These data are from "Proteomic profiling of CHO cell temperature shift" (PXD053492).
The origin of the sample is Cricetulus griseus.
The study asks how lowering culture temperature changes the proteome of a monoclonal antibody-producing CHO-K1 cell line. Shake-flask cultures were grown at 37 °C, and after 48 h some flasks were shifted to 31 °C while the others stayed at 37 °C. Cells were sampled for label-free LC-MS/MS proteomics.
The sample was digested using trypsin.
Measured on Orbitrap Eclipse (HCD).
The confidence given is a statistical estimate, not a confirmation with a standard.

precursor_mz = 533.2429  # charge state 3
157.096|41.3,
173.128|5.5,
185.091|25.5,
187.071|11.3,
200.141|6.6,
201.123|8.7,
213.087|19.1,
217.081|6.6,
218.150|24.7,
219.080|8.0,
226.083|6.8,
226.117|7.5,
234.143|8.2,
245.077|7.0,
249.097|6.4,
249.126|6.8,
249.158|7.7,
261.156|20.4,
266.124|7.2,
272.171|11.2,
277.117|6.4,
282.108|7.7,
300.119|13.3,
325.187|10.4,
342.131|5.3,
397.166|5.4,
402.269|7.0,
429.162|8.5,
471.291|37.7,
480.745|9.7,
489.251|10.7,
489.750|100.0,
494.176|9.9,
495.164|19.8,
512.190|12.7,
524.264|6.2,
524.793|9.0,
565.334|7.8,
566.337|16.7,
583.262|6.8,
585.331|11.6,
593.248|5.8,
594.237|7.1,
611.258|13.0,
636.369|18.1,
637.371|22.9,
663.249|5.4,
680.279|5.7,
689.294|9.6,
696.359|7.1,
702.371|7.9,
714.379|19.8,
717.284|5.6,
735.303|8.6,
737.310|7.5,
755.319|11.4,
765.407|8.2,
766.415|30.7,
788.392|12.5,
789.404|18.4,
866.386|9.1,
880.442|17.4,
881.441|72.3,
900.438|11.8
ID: QHMDVSGEENPLNK
Estimated confidence: very high, 99%
Mods: none; Theoretical neutral mass: 1596.7202 Da; Precursor error: -8.3 ppm; Share of listed intensity explained: 26%; Bonds covered: 10 of 13; Precursor neutral mass: 1596.707 Da
What each peak is: y2 261.156, y4 471.291, y5 585.331, y6 714.379, y8 900.438, b2 266.124, b3 397.166, b4 512.190, b5 611.258, b7 755.319, y6-18 696.359, b2-17 249.097, b4-18 494.176, b4-17 495.164, b5-18 593.248, b5-17 594.237, b6-18 680.279, b7-18 737.310, a5 583.262, int(NPL) 325.187
Likely interfering peptide: SPDEAYAIAK, charge 2, m/z 532.76; its peaks: b2 185.091, y2 218.150, b3 300.119, y4 402.269, b4 429.162, y5 565.334, y6 636.369, y7 765.407, y8 880.442